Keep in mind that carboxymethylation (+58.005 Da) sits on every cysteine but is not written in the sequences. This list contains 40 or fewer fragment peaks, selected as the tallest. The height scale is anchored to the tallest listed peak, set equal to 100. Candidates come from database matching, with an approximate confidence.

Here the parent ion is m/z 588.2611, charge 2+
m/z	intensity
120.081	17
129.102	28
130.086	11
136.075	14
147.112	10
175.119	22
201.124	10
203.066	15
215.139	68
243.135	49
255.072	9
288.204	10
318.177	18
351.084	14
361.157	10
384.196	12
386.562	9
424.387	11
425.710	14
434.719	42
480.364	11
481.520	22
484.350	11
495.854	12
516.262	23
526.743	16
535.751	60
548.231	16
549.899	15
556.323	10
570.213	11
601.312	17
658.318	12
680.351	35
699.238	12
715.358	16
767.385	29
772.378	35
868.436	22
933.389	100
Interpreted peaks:
y1-18	129.102
y1-17	130.086
y1	147.112
a2	215.139
b2	243.135
y3	318.177
y5	601.312
y7	715.358
y8	772.378
y9	933.389
First choice: LECGGGPWGNK [0.99]
Elemental formula: C50H74N14O17S | Monoisotopic mass: 1174.5077 Da | Backbone bonds with an ion: 6 of 10 | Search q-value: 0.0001 | Precursor neutral mass: 1174.508 Da

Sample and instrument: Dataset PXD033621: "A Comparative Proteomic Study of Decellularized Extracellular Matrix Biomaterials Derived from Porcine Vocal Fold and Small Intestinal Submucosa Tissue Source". Species: Sus scrofa. Experimental condition: material: vocal fold; treatment: decellularized. Protease for the digest: trypsin. The instrument in this experiment was Orbitrap Fusion.